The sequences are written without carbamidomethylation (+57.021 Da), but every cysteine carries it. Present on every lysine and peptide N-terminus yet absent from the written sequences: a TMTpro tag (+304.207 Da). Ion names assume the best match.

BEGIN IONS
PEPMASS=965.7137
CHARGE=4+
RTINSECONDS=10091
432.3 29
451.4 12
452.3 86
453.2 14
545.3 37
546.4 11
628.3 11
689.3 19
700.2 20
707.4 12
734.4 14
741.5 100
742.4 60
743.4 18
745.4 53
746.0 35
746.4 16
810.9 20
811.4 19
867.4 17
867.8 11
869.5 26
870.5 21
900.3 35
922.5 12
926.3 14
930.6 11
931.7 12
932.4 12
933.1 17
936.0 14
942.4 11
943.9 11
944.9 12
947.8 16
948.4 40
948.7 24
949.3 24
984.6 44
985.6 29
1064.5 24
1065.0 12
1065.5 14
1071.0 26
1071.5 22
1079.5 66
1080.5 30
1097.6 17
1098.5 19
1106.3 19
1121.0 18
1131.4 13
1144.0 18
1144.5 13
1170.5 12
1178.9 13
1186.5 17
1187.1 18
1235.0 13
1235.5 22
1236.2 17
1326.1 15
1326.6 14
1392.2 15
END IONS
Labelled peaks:
432.3  y3 +EQR
545.3  y4 +L
741.5  y6 +PV
869.5  y7 +Q
984.6  y8 +D
1097.6  y9 +L
942.4  y15++
1064.5  y17++ +EN
452.3  b1 +M[+15.9949]
734.4  b4 +PGQ
1079.5  b7 +TED
745.4  b11++
1178.9  b18++
1326.1  b20++ +MY
453.2  b1 13C
546.4  y4 13C
742.4  y6 13C
985.6  y8 13C
1080.5  b7 13C
Best match: M[+15.9949]PGQTEDPAELMLENYDTMYLLDQPVLEQR (0.90)
Chemical formula: C161[13C]7H264N38[15N]2O57S3
Mass error: -1.8 ppm
Bonds covered: 14 of 29
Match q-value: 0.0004
Measured neutral mass: 3858.826 Da
Residues the ladder does not order: P2-Q4, T5-D7, P8-L11, M12-L13, E14-N15, Y16-T18, M19-Y20, P25-V26, E28-R30

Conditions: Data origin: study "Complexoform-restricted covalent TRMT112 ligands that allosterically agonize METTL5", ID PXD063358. Sample organism: Homo sapiens. The proteins were cleaved with trypsin. Precursors were fragmented using CID. Fragments were measured at unit resolution, so match them within 0.5 m/z.